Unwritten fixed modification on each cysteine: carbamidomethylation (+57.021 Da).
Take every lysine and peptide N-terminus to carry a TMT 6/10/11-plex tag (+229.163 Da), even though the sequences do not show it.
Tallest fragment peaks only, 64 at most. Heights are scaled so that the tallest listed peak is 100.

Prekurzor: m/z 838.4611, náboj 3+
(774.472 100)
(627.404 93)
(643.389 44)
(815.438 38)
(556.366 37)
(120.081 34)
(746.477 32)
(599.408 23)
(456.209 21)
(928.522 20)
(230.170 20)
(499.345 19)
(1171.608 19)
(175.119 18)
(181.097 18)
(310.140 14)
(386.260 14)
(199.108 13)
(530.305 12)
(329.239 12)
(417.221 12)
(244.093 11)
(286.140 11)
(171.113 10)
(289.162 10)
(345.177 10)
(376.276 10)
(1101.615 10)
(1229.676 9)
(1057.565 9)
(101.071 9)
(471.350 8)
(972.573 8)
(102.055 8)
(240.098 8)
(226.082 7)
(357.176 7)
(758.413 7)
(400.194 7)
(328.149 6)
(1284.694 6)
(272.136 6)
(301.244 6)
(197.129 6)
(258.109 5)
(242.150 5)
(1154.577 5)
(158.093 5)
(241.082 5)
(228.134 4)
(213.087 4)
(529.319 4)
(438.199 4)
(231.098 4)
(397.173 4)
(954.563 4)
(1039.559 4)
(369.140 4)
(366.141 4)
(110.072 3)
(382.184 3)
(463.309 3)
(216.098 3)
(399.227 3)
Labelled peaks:
m/z 175.119: y1 +R
m/z 289.162: y2 +N
m/z 417.221: y3 +Q
m/z 530.305: y4 +L
m/z 643.389: y5 +L
m/z 758.413: y6 +D
m/z 815.438: y7 +G
m/z 928.522: y8 +I
m/z 1057.565: y9 +E
m/z 1171.608: y10 +N
m/z 1284.694: y11 +I
m/z 329.239: b1 +V
m/z 386.260: b2 +G
m/z 499.345: b3 +I
m/z 556.366: b4 +G
m/z 627.404: b5 +A
m/z 774.472: b6 +F
m/z 972.573: b8 +PT
m/z 1101.615: b9 +E
m/z 1229.676: b10 +Q
m/z 158.093: y1-NH3
m/z 272.136: y2-NH3
m/z 400.194: y3-NH3
m/z 1039.559: y9-H2O
m/z 1154.577: y10-NH3
m/z 954.563: b8-H2O
m/z 301.244: a1
m/z 471.350: a3
m/z 599.408: a5
m/z 746.477: a6
m/z 171.113: int GI
m/z 181.097: int PT-H2O
m/z 199.108: int PT
m/z 213.087: int TE-H2O
m/z 216.098: int NE-CO
m/z 226.082: int NE-H2O
m/z 228.134: int IN
m/z 231.098: int TE
m/z 240.098: int EQ-H2O
m/z 242.150: int QI
m/z 244.093: int NE
m/z 258.109: int EQ
m/z 286.140: int IGD
m/z 310.140: int PTE-H2O
m/z 328.149: int PTE
m/z 357.176: int INE
m/z 399.227: int IGDL
m/z 456.209: int PTEQ
m/z 101.071: imm Q
m/z 102.055: imm E
m/z 120.081: imm F
m/z 230.170: tag ion
Best match: VGIGAFPTEQINEIGDLLQNR
Posterior probability: 0.99
Alternatives: none in contention
Mods: only the fixed ones | Formula: C108[13C]4H182N29[15N]O35 | Theoretical neutral mass: 2512.3488 Da | Intensity explained: 93% | Source protein: Adenylosuccinate synthetase isozyme 1 (Adss1, P28650) | Residues: 305-325 | Order not shown by the fragments: P7-T8

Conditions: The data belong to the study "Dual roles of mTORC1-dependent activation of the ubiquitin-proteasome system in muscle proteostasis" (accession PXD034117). Source species: Mus musculus. Experimental condition: material: skeletal muscle. Digestion: trypsin. Data were collected on Q Exactive HF.